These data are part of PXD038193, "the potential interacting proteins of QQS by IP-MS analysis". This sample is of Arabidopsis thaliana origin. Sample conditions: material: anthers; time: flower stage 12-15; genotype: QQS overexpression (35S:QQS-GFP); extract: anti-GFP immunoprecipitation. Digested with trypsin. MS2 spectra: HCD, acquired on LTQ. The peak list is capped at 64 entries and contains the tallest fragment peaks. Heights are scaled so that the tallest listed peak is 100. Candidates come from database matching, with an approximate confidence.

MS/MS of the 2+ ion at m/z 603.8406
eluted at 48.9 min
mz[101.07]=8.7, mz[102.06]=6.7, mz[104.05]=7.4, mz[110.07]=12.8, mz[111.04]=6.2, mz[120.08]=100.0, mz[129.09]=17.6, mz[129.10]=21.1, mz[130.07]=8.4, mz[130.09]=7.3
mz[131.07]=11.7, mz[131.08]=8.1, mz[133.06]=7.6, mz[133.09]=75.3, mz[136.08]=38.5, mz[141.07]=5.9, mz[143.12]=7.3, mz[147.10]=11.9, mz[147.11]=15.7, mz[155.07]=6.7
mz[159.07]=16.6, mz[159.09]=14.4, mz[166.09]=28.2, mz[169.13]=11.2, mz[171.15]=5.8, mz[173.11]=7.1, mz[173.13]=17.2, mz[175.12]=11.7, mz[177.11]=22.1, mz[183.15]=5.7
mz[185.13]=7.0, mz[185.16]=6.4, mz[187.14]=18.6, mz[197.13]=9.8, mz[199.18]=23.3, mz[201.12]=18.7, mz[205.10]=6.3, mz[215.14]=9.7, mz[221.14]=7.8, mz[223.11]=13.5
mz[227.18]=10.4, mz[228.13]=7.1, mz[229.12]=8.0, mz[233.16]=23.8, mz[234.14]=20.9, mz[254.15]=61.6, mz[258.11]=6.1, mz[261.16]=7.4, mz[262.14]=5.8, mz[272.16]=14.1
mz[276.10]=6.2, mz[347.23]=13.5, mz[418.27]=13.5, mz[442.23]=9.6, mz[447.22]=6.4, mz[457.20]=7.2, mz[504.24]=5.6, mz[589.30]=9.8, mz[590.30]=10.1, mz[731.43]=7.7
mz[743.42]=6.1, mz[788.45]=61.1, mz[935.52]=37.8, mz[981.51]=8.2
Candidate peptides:
1. ASLFGEALAISK | confident
Elemental formula: C55H91N13O17; Mass error: +0.9 ppm; Intensity explained: 41%; Backbone bonds with an ion: 8 of 11; Precursor neutral mass: 1205.667 Da; Order not shown by the fragments: A1-S2, E6-L8
Assigned peaks:
- imm(F), 120.08
- b3-H2O, 254.15
- y8, 788.45
- y9, 935.52
- y1-H2O, 129.10
- y2, 234.14
- b2, 159.07
- y1, 147.11
- b3, 272.16
- y4, 418.27
- y3, 347.23
- a2, 131.08
- y7, 731.43
- y1-NH3, 130.09
- imm(E), 102.06
- int. GEA, 258.11
- b2-H2O, 141.07